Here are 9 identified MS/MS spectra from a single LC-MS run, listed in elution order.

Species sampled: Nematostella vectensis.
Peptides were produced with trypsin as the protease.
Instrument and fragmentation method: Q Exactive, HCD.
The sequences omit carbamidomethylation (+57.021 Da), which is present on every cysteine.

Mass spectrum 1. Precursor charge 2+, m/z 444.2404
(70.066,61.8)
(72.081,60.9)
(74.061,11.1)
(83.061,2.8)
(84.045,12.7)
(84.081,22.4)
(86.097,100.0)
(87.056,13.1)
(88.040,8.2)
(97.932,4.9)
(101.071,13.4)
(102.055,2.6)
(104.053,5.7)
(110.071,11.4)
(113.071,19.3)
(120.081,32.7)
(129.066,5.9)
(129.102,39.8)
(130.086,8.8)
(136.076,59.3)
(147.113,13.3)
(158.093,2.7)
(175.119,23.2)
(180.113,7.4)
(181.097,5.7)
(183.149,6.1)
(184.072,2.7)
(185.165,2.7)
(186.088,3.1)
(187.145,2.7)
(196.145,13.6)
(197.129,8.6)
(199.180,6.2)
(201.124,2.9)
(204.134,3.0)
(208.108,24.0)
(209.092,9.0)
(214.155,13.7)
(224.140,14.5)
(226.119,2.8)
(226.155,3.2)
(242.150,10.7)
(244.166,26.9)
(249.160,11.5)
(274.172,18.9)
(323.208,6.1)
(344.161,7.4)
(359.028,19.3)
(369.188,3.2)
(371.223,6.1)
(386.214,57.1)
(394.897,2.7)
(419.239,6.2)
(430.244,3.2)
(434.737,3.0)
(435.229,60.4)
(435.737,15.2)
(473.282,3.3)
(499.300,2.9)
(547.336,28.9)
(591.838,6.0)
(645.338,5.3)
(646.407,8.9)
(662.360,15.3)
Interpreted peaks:
70.07 immonium P
84.05 immonium Q-NH3
86.10 immonium L/I
87.06 immonium N
101.07 a1
136.08 immonium Y
158.09 y1-NH3
175.12 y1
208.11 b2-H2O
209.09 b2-NH3
226.12 b2
369.19 y3-NH3
386.21 y3
435.23 precursor-H2O++
499.30 y4
645.34 y5-NH3
662.36 y5
What it could be:
* QPYLPNR | fairly confident, 90%

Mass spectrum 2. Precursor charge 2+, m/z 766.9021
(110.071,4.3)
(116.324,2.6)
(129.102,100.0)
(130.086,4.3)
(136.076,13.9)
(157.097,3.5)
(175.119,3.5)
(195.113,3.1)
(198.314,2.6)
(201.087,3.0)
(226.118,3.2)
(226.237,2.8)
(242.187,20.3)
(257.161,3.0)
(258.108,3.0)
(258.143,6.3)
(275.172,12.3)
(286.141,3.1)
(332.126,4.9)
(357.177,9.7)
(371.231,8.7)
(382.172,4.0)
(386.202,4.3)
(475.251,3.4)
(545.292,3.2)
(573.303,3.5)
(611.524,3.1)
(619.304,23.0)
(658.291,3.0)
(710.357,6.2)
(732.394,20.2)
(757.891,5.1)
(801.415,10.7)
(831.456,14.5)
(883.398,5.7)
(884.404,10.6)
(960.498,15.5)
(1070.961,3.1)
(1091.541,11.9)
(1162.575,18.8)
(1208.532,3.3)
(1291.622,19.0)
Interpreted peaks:
129.10 y1-H2O
130.09 y1-NH3
201.09 int. EA
242.19 b2
257.16 y2-H2O
258.11 int. EQ
258.14 y2-NH3
275.17 y2
332.13 int. EAM
371.23 b3
386.20 y3-H2O
475.25 y4
573.30 b5
619.30 y6
710.36 y13++
732.39 y7
757.89 precursor-H2O++
801.42 b7
831.46 y8
960.50 y9
1091.54 y10
1162.58 y11
1291.62 y12
What it could be:
* LKEAMEVIGSAEQK | confident, 99%

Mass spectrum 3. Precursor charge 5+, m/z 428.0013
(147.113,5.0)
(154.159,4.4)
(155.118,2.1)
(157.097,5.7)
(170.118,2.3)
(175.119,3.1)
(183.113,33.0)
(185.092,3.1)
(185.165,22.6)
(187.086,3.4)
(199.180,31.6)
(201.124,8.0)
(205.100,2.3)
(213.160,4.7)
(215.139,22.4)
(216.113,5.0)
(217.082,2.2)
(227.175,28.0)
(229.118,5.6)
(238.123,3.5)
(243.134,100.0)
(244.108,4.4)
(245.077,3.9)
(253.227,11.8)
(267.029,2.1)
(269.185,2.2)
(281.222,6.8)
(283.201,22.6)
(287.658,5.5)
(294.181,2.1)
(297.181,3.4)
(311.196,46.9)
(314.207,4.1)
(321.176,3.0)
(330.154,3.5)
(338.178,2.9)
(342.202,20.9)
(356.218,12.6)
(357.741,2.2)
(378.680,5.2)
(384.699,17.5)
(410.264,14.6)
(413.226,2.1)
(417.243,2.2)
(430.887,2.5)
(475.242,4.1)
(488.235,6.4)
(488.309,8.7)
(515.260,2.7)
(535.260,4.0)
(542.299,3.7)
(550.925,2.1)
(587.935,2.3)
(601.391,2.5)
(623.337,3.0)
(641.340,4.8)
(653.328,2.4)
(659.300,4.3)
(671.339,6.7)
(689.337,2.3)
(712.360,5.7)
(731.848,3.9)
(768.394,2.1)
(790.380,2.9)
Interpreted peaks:
175.12 y1
216.11 a2
238.12 y3++
244.11 b2
287.66 y4++
338.18 y2
430.89 y10+++
475.24 y3
488.24 y12+++
515.26 y8-H2O++
550.93 y14+++
689.34 y5
731.85 y12++
790.38 y6
What it could be:
* GWLEGMGDDKEKTDVHYR | fairly confident, 90%

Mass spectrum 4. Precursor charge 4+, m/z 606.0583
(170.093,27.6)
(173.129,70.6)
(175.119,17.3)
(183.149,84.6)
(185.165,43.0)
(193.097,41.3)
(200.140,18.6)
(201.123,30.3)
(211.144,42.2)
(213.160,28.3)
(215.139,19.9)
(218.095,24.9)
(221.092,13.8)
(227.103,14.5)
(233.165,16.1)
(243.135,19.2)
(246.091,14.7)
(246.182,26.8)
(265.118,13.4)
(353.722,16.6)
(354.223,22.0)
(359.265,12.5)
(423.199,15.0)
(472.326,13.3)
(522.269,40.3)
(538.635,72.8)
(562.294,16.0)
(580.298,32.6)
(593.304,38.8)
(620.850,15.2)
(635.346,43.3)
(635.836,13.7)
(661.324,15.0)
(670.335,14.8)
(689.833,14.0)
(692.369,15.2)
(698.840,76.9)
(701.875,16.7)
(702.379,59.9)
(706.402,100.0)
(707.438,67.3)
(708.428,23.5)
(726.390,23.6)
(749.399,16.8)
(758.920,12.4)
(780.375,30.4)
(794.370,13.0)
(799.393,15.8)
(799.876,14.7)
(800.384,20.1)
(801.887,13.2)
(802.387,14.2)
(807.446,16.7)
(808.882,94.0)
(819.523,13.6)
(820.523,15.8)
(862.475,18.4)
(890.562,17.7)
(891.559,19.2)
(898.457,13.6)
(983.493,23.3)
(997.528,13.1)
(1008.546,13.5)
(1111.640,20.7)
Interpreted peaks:
201.12 a2
246.18 y2
359.27 y3
423.20 b4
522.27 b5
562.29 y9++
635.35 b6
661.32 y11-H2O++
670.34 y11++
689.83 y12-H2O++
698.84 y12++
706.40 b7
780.38 y13++
799.88 y14-H2O++
800.38 y14-NH3++
808.88 y14++
862.48 b9
1008.55 y8
What it could be:
* LDHGVLAVGYGTDDGKDYWLVK | confident, 99%

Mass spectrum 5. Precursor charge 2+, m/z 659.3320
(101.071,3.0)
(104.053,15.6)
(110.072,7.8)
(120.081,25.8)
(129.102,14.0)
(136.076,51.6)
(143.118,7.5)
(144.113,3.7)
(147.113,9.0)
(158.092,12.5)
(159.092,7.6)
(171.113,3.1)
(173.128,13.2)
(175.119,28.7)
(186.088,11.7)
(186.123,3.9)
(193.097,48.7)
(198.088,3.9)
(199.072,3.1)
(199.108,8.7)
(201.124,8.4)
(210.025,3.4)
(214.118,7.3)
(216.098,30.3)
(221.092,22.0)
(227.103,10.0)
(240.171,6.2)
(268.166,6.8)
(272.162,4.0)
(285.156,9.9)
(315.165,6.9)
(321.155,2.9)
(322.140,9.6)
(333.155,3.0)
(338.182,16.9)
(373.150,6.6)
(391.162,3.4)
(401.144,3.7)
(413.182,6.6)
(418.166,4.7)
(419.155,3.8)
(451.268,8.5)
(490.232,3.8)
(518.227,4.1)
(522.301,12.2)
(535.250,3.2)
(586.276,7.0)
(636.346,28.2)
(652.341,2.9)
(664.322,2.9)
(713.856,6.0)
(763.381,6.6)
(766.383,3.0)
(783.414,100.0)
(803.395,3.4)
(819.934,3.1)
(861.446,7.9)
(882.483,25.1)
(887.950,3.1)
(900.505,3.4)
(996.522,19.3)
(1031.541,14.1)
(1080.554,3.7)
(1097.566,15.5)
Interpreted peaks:
120.08 immonium F
136.08 immonium Y
158.09 y1-NH3
175.12 y1
186.09 int. NA
186.12 int. NV-CO
193.10 a2
198.09 int. TN-H2O
214.12 int. NV
216.10 int. TN
221.09 b2
315.17 int. TNV
321.16 y2-NH3
322.14 b3
333.16 int. FNA
338.18 y2
418.17 b4-H2O
419.16 b4-NH3
451.27 y3
518.23 b5-NH3
522.30 y4
535.25 b5
636.35 y5
766.38 y6-NH3
783.41 y6
882.48 y7
996.52 y8
1080.55 y9-NH3
1097.57 y9
What it could be:
* GYTNVFNALYR | confident, 99%

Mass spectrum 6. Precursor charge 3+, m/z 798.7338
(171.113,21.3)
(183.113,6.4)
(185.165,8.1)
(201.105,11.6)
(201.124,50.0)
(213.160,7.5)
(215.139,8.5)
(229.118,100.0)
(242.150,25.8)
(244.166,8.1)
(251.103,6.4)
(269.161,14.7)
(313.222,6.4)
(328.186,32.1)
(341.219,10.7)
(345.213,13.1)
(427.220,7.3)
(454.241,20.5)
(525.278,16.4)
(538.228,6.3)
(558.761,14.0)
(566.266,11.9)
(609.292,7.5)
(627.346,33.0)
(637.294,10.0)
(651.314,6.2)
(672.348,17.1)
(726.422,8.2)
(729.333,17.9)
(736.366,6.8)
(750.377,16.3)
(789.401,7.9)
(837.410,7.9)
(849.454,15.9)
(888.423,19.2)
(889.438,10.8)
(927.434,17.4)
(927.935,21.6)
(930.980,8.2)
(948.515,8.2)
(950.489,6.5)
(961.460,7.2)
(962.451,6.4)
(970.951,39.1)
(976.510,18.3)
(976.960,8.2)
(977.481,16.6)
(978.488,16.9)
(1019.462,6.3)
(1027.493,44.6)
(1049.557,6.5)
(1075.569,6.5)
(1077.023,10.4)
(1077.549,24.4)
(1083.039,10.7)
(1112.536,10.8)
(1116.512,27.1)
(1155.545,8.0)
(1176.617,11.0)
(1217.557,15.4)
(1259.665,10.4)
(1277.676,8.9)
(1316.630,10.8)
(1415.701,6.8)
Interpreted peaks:
171.11 b2
242.15 b3
313.22 a4
341.22 b4
927.43 y15++
927.94 y15++ M+1
970.95 y16++
1027.49 y17++
1077.02 y18++
1112.54 y19++
What it could be:
* GLAVISPVEFISCSNDCTIRR | fairly confident, 90%

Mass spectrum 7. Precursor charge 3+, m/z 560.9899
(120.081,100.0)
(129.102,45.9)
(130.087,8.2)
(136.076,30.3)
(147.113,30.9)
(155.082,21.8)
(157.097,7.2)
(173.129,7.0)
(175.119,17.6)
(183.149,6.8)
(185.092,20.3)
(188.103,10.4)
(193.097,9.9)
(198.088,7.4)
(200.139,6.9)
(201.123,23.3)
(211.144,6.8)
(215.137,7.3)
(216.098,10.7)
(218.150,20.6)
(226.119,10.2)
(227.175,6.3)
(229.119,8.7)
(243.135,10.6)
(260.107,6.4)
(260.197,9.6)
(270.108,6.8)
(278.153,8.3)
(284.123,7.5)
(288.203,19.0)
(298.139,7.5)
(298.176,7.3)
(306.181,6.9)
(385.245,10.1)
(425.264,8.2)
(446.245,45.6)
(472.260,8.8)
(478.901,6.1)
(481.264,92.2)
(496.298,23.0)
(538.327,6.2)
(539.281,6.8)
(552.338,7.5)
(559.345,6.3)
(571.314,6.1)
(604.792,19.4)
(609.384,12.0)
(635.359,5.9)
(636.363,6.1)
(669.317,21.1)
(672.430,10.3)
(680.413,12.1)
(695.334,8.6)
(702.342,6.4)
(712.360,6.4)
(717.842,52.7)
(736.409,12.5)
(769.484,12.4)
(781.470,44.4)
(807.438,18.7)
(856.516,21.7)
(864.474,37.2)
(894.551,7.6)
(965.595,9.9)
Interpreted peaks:
129.10 a2
130.09 y1-NH3
147.11 y1
157.10 b2
200.14 y2-H2O
201.12 y2-NH3
218.15 y2
298.18 int. ISP
385.25 y7++
552.34 int. PLIID
559.35 y5
672.43 y6
695.33 b7-NH3
712.36 b7
769.48 y7
807.44 b8-H2O
856.52 y8
What it could be:
* VGNLEQAISPLIIDAK | confident, 99%

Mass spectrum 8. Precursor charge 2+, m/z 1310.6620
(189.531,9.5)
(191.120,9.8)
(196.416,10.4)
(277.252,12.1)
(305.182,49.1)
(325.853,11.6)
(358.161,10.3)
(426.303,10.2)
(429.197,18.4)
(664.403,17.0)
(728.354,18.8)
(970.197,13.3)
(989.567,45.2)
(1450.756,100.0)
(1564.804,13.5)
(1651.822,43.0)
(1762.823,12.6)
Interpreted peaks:
305.18 y3
358.16 int. LDE
429.20 int. LDEA
664.40 y6
728.35 b6
989.57 y9
1450.76 y13
1564.80 y14
1651.82 y15
What it could be:
* IWLDEALQSNPSNYPDIFLVGTK | fairly confident, 90%

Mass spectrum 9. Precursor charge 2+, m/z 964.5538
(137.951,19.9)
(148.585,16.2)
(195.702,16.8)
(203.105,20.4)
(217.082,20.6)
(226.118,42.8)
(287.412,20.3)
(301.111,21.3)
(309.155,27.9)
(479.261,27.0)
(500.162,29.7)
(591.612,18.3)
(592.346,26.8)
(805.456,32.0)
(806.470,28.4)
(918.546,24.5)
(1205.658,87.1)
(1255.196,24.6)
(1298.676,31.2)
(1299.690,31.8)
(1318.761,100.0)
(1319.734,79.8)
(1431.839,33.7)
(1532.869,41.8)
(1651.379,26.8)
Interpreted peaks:
226.12 int. PQ
479.26 b5-H2O
592.35 b6-H2O
805.46 y6
806.47 b8-H2O
918.55 y7
1205.66 y9
1318.76 y10
1431.84 y11
1532.87 y12
What it could be:
* LGPQTILTWIFLEQLR | fairly confident, 90%